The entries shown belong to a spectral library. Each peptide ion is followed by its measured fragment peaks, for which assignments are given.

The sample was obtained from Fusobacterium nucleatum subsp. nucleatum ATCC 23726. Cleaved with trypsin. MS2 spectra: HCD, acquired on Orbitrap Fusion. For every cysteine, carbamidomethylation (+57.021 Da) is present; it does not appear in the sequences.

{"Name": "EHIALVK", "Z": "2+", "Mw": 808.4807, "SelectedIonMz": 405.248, "ms2": [[101.07, 2], [101.11, 3, "imm K"], [102.06, 9, "a1+"], [110.07, 27, "imm H"], [115.09, 100], [120.08, 8], [129.07, 4], [129.10, 68, "y1-H2O+"], [130.09, 62, "y1-NH3+"], [136.08, 62], [141.10, 2], [143.08, 39], [147.11, 66, "y1+"], [155.08, 2], [156.08, 3], [157.13, 8], [166.06, 9], [169.10, 2], [171.11, 2], [175.12, 4], [176.08, 12], [178.13, 2], [185.13, 30], [185.17, 5], [186.12, 18], [187.11, 5], [193.10, 81], [194.09, 4], [197.13, 7], [199.18, 2], [200.10, 3], [204.08, 6], [204.13, 75], [213.16, 1], [215.14, 9], [221.09, 65], [221.10, 42], [223.16, 10], [225.12, 5], [228.17, 4, "y2-H2O+"], [233.17, 2], [239.11, 6, "a2+"], [243.13, 4], [246.18, 22, "y2+"], [247.11, 2], [248.16, 4], [249.10, 78, "b2-H2O+"], [250.08, 10], [251.15, 8], [253.19, 4], [254.15, 2], [265.12, 7], [267.11, 52, "b2+"], [274.12, 2], [278.11, 2], [279.15, 2], [284.20, 2, "int(ALV)"], [292.13, 9], [293.11, 14], [298.21, 16, "int(IAL)"], [300.16, 1], [304.18, 5], [317.22, 48], [322.14, 2], [322.19, 8, "int(HIA)"], [332.12, 2], [332.17, 2], [334.19, 6], [335.17, 3], [340.73, 5, "y6++"], [350.14, 31], [350.18, 12], [359.27, 5, "y3+"], [362.18, 40, "b3-H2O+"], [369.29, 2], [380.19, 29, "b3+"], [393.18, 4], [403.16, 2], [407.16, 2], [407.28, 2], [421.17, 6], [423.24, 3, "a4+"], [428.25, 17], [430.30, 10, "y4+"], [431.16, 3], [433.22, 37, "b4-H2O+"], [435.27, 9, "int(HIAL)"], [436.19, 2], [446.26, 13], [451.23, 23, "b4+"], [489.24, 1], [518.31, 2], [534.34, 2], [536.32, 3, "a5+"], [543.39, 8, "y5+"], [546.31, 2, "b5-H2O+"], [564.31, 4, "b5+"], [609.32, 5], [666.35, 15], [737.38, 3]]}
ID confidence: 0.99

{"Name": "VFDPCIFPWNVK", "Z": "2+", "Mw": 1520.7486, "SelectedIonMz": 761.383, "ms2": [[129.10, 10, "y1-H2O+"], [130.07, 4], [130.09, 7, "y1-NH3+"], [133.04, 13, "imm C(cam)"], [136.08, 4], [147.11, 15, "y1+"], [159.09, 7, "imm W"], [167.08, 8], [169.13, 5], [173.45, 3], [173.46, 18], [175.12, 11], [183.15, 3], [185.09, 8], [186.12, 5], [187.07, 8], [197.13, 6], [199.18, 5], [204.08, 6], [205.10, 4], [211.14, 4], [212.10, 7], [213.09, 6], [214.12, 4], [215.05, 6], [215.14, 5], [217.13, 3], [219.15, 49, "a2+"], [230.10, 21], [232.08, 10], [233.17, 34], [235.11, 4], [244.09, 4], [245.13, 5], [246.13, 11], [246.18, 8, "y2+"], [247.14, 17, "b2+"], [256.14, 7], [258.09, 57], [260.20, 5], [261.16, 13], [263.10, 11], [274.12, 7], [280.17, 10], [282.11, 12], [284.14, 18], [301.13, 5], [310.21, 5], [318.18, 7], [322.19, 5], [343.18, 3], [343.20, 6, "y3-NH3+"], [355.11, 4], [359.19, 5], [360.22, 27, "y3+"], [362.17, 12, "b3+"], [371.18, 32, "int(PCI)"], [373.12, 20, "int(DPC)"], [377.18, 3], [395.19, 4], [398.18, 46, "int(PWN)"], [418.24, 3], [431.21, 3, "int(FPW)"], [435.27, 5], [458.21, 4], [469.26, 14], [470.33, 9], [486.20, 7, "int(DPCI)"], [490.25, 8], [497.25, 20, "int(PWNV)"], [518.24, 15, "int(PCIF)"], [528.22, 4], [545.25, 9, "int(FPWN)"], [546.30, 14, "y4+"], [580.80, 8, "y9++"], [614.37, 5], [616.32, 6], [626.33, 6, "y5-NH3+"], [631.39, 52], [633.27, 6], [643.36, 100, "y5+"], [644.32, 6], [772.41, 7], [773.40, 6, "y6-NH3+"], [778.46, 20], [790.43, 46, "y6+"], [892.51, 25], [903.51, 19, "y7+"], [915.42, 4], [930.49, 4], [1021.55, 10], [1063.54, 16, "y8+"], [1078.57, 43], [1160.59, 19, "y9+"], [1189.60, 3], [1207.61, 8], [1246.62, 3], [1247.61, 4], [1264.63, 54], [1411.71, 5]]}
ID confidence: 0.99

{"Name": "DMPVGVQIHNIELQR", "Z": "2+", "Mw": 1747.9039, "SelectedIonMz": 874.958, "ms2": [[147.11, 10], [157.13, 7], [169.13, 31, "int(PV-CO)"], [171.08, 14], [175.12, 21, "y1+"], [185.13, 10], [187.14, 29], [197.13, 24, "int(PV)"], [197.17, 6], [199.18, 47], [212.10, 4], [215.14, 15], [219.08, 20, "a2+"], [227.18, 34], [228.13, 4, "int(VQ)"], [247.08, 19, "b2+"], [248.16, 6], [254.15, 35, "int(PVG)"], [260.20, 6], [271.18, 5], [272.16, 6], [276.07, 9], [284.20, 4], [285.16, 14, "int(GVQ)"], [300.08, 4], [300.16, 7], [303.18, 8, "y2+"], [310.21, 27], [315.20, 5], [325.19, 5], [325.22, 20], [328.22, 21], [330.17, 10], [343.20, 7], [344.13, 14, "b3+"], [353.22, 19, "int(PVGV)"], [369.18, 7], [370.25, 4], [375.13, 5], [390.21, 57], [391.09, 14], [395.23, 5], [416.21, 5], [416.26, 18, "y3+"], [455.25, 14, "y7++"], [468.25, 4], [481.28, 19, "int(PVGVQ)"], [490.16, 8], [494.24, 4, "int(HNIE)"], [500.22, 12, "b5+"], [505.24, 10], [545.31, 17, "y4+"], [566.82, 8, "y9-H2O++"], [567.31, 9, "y9-NH3++"], [575.82, 5, "y9++"], [576.27, 18], [594.36, 7, "int(PVGVQI)"], [599.29, 7, "b6+"], [603.25, 4], [607.32, 5], [653.87, 20, "y11++"], [658.39, 13, "y5+"], [687.31, 7], [696.35, 4], [703.40, 7, "y12++"], [704.33, 31], [717.37, 4], [731.42, 5], [743.42, 5, "y13-NH3++"], [751.93, 40, "y13++"], [755.41, 7, "y6-NH3+"], [772.43, 46, "y6+"], [810.40, 4], [817.42, 37], [892.47, 7, "y7-NH3+"], [909.49, 100, "y7+"], [916.49, 25], [924.44, 6], [1004.57, 4, "y8-H2O+"], [1005.56, 5], [1022.58, 52, "y8+"], [1031.51, 17], [1037.53, 6], [1108.57, 9], [1119.61, 7], [1132.62, 6, "y9-H2O+"], [1133.61, 14, "y9-NH3+"], [1150.63, 71, "y9+"], [1190.65, 6], [1191.54, 23], [1249.70, 15, "y10+"], [1289.70, 5, "y11-NH3+"], [1291.69, 10], [1306.57, 40], [1306.73, 56, "y11+"], [1336.68, 5], [1405.79, 17, "y12+"], [1419.65, 9], [1502.84, 16, "y13+"], [1520.71, 14]]}
ID confidence: 0.99

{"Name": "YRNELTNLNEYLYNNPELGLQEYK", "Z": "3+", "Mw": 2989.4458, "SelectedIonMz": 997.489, "ms2": [[173.13, 7], [173.45, 23], [173.46, 9], [185.13, 8], [193.10, 10], [197.13, 5, "int(LT-H2O)"], [198.09, 10, "int(TN-H2O)"], [199.11, 9, "int(PE-CO)"], [199.18, 5], [200.14, 12, "int(NL-CO)"], [201.12, 10], [212.10, 5, "int(NP)"], [215.14, 6, "int(LT)"], [216.10, 10, "int(TN)"], [226.08, 8, "int(NE-H2O)"], [227.10, 17, "int(PE)"], [228.14, 18, "int(NL)"], [229.09, 5, "int(NN)"], [242.15, 7, "int(LQ)"], [244.09, 21, "int(NE)"], [249.16, 14, "int(YL-CO)"], [251.10, 6], [258.11, 9, "int(QE)"], [261.16, 6], [265.12, 5], [277.16, 12, "int(YL)"], [278.11, 12, "int(YN)"], [279.10, 7], [295.14, 8], [299.17, 7, "int(GLQ)"], [307.09, 8], [310.18, 26, "y2+"], [329.18, 6, "int(LTN)"], [336.12, 13], [340.19, 8, "int(PEL)"], [357.18, 7, "int(NEL)"], [375.13, 7], [392.18, 5], [397.21, 7, "int(PELG)"], [407.16, 10, "int(NEY)"], [421.21, 14, "y3-H2O+"], [428.22, 10, "int(GLQE)"], [439.22, 10, "y3+"], [482.30, 7], [499.18, 5], [502.76, 5, "b8++"], [538.79, 10, "y9++"], [549.27, 10, "y4-H2O+"], [550.25, 15, "y4-NH3+"], [551.27, 6, "b9-NH3++"], [559.79, 10, "b9++"], [563.26, 15, "b4+"], [567.28, 20, "y4+"], [572.27, 5], [612.27, 7], [615.80, 9, "b10-NH3++"], [624.31, 32, "b10++"], [638.35, 10, "int(PELGLQ)"], [676.34, 20, "b5+"], [680.36, 9, "y5+"], [683.33, 7], [727.42, 6], [737.39, 48, "y6+"], [745.43, 27], [759.38, 6, "b6-H2O+"], [767.39, 12], [777.39, 13, "b6+"], [850.47, 37, "y7+"], [858.51, 9], [863.44, 5, "y14-H2O++"], [876.46, 6], [891.43, 32, "b7+"], [961.50, 8, "y8-H2O+"], [971.59, 6], [976.52, 16, "a8+"], [979.50, 10], [1004.52, 28, "b8+"], [1021.54, 5], [1040.54, 5], [1059.55, 5, "y9-NH3+"], [1062.49, 5, "b17-NH3++"], [1076.56, 100, "y9+"], [1084.53, 5], [1118.56, 24, "b9+"], [1173.58, 5, "y10-NH3+"], [1190.61, 17, "y10+"], [1219.61, 18, "a10+"], [1230.58, 7, "b10-NH3+"], [1247.60, 60, "b10+"], [1287.63, 7, "y11-NH3+"], [1304.65, 19, "y11+"], [1312.68, 9], [1315.62, 5], [1382.67, 12, "a11+"], [1410.67, 28, "b11+"], [1467.71, 13, "y12+"], [1495.76, 20, "a12+"], [1523.75, 21, "b12+"], [1580.79, 5, "y13+"], [1800.86, 5, "b14+"]]}
ID confidence: 0.99

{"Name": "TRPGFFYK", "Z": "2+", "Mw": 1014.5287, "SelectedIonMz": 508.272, "ms2": [[101.11, 2, "imm K"], [102.05, 4], [119.05, 2], [120.08, 100, "imm F"], [129.10, 45, "y1-H2O+"], [130.09, 39, "y1-NH3+"], [136.08, 85, "imm Y"], [138.07, 2], [147.11, 45, "y1+"], [155.08, 6, "int(PG)"], [158.09, 2], [171.15, 4], [172.11, 2], [173.13, 2], [173.45, 5], [175.12, 7], [183.08, 4], [189.09, 3], [197.10, 2], [199.11, 2], [200.10, 3], [201.12, 2], [214.13, 2], [217.08, 10], [223.12, 4], [233.17, 19], [235.14, 3], [240.13, 3], [241.08, 3], [241.13, 32, "b2-NH3+"], [258.14, 2], [258.16, 17, "b2+"], [259.09, 6], [261.16, 5], [265.15, 2], [266.16, 11], [267.15, 2], [274.16, 4], [275.14, 1], [278.15, 8], [280.15, 2, "b5++"], [283.14, 4], [286.14, 3], [292.17, 4, "y2-H2O+"], [293.15, 2, "y2-NH3+"], [302.15, 15, "int(PGF)"], [310.18, 20, "y2+"], [319.18, 4], [321.16, 1], [327.17, 2], [332.13, 3], [338.18, 3, "b3-NH3+"], [339.69, 4], [346.13, 4], [353.69, 2, "b6++"], [374.24, 3], [387.20, 2], [389.19, 3], [412.23, 8, "b4+"], [421.22, 10], [449.22, 6, "int(PGFF)"], [457.24, 4, "y3+"], [466.25, 1], [475.17, 5], [485.25, 7], [487.32, 2], [503.30, 2], [514.28, 2], [526.25, 2], [531.30, 25, "a5+"], [532.28, 2], [536.24, 2], [537.24, 3], [542.27, 4, "b5-NH3+"], [558.31, 2], [559.30, 55, "b5+"], [563.26, 3], [584.29, 5], [600.28, 2], [618.37, 2], [631.35, 9], [634.35, 4], [641.28, 1], [661.34, 3, "y5+"], [678.37, 80, "a6+"], [687.31, 2], [689.34, 2, "b6-NH3+"], [705.39, 2], [706.37, 52, "b6+"], [730.42, 3], [752.31, 5], [753.32, 10], [758.39, 7, "y6+"], [797.41, 3], [818.44, 6], [841.44, 44, "a7+"], [866.40, 2], [869.43, 9, "b7+"], [886.46, 3], [887.45, 5]]}
ID confidence: 0.99